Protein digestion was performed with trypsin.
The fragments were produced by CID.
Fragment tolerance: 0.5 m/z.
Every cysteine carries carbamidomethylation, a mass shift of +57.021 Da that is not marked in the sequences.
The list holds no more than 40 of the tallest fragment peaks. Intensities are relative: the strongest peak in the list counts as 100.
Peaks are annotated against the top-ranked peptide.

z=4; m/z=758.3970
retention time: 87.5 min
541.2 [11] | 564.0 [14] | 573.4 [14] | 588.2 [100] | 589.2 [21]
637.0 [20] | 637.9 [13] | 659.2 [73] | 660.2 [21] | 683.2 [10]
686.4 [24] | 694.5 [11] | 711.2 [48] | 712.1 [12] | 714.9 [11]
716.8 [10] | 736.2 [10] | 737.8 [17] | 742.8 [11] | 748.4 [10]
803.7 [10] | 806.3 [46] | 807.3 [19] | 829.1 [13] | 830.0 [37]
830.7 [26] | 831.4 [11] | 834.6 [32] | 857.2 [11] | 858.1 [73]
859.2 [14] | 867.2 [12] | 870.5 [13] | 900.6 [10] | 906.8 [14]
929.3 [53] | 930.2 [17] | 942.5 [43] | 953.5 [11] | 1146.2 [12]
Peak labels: 694.5 y12^2, 830.7 y16^2, 906.8 y26^3, 714.9 b14^2
Candidates, best first:
1. ELASQPDVDGFLVGGASLKPEFVDIIN[Deamidated]AK [0.50]